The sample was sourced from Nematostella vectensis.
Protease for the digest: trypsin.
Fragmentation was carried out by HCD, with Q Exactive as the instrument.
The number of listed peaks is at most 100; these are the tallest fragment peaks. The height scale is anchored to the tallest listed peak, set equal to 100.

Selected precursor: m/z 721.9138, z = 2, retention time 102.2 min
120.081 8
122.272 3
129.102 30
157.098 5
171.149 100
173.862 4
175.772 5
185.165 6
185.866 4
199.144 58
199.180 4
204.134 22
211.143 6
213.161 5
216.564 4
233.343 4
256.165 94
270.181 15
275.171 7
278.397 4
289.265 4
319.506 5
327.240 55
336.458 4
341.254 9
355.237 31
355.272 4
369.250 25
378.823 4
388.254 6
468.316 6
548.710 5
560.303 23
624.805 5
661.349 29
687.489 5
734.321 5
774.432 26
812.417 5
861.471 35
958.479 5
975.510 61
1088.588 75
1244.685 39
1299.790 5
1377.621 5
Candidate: VVGVLNSLTGDLAGK (prob. 0.99)
Modified residues: none
Molecular formula: C63H111N17O21
Precursor mass error: -0.7 ppm
Share of listed intensity explained: 87%
Cleavages seen: 11 of 14
Precursor neutral mass: 1441.813 Da
Order not fixed by the main ion series: G10-D11, G14-K15
Peak assignments:
* 204.134 = y2
* 275.171 = y3
* 388.254 = y4
* 560.303 = y6
* 661.349 = y7
* 774.432 = y8
* 861.471 = y9
* 975.510 = y10
* 1088.588 = y11
* 1244.685 = y13
* 199.144 = b2
* 256.165 = b3
* 355.237 = b4
* 468.316 = b5
* 129.102 = y1-H2O
* 958.479 = y10-NH3
* 171.149 = a2
* 327.240 = a4
* 157.098 = internal-VG
* 185.165 = internal-VL-CO
* 213.161 = internal-VL
* 270.181 = internal-GVL
* 369.250 = internal-VGVL